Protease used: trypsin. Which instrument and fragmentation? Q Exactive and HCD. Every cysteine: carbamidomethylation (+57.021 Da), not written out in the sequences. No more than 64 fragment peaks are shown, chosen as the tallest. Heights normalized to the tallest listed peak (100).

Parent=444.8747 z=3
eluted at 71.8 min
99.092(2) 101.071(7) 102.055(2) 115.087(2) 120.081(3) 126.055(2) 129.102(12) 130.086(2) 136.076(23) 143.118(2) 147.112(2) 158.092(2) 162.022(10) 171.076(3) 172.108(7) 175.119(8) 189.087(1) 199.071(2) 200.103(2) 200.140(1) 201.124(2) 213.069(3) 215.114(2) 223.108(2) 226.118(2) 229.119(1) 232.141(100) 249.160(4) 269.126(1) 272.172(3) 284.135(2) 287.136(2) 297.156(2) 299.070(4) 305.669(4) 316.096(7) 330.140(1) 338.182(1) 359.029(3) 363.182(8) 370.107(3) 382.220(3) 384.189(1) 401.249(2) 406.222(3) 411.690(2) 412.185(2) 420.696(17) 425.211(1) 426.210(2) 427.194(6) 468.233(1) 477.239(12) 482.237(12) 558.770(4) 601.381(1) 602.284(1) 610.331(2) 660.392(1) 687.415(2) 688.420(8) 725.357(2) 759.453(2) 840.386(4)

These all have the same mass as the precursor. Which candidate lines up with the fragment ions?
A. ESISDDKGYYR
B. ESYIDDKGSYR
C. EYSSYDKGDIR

B

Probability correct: 0.99
Annotated peaks: 102.055 a1+; 136.076 imm Y; 158.092 y1-NH3+; 175.119 y1+; 189.087 a2+; 199.071 b2-H2O+; 297.156 y5-NH3++; 305.669 y5++; 338.182 y2+; 363.182 y6++; 411.690 y7-H2O++; 412.185 y7-NH3++; 420.696 y7++; 425.211 y3+; 468.233 y8-H2O++; 477.239 y8++; 482.237 y4+; 558.770 y9++; 602.284 y10++; 610.331 y5+; 725.357 y6+; 840.386 y7+